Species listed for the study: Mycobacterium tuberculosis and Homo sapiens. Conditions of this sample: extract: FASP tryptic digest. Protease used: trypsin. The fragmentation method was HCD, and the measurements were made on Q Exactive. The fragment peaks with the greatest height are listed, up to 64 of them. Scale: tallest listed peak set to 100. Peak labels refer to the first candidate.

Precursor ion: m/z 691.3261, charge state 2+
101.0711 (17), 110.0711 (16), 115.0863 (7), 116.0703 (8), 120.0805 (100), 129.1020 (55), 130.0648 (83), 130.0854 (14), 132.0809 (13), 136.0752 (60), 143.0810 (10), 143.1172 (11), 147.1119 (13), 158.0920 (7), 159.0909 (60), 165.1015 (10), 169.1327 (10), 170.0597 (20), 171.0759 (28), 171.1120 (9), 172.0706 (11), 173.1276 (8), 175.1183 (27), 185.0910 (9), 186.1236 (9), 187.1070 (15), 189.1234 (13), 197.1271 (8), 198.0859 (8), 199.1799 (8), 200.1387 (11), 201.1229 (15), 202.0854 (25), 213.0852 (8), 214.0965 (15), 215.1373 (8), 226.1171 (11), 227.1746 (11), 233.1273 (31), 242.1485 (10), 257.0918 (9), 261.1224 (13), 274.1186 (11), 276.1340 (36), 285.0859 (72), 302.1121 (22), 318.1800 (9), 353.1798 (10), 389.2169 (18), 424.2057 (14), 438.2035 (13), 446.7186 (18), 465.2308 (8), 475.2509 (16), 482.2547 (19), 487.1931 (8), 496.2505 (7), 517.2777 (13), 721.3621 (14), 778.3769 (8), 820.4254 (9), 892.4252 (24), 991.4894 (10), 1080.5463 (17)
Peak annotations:
y2 +VA 189.12
y8 820.43
y10 +PY 1080.55
b2 +WD 302.11
b7^2 438.20
y2-H2O 171.11
a2 274.12
internal PYK 389.22
internal PYKQ 517.28
internal PYKQGF 721.36
imm Q 101.07
imm F 120.08
imm Y 136.08
imm W 159.09
Leading candidate: WDPYKQGFGNVA
P(correct): 55%
Other contenders: none of these (prob. 45%)
Observed mass: 1380.638 Da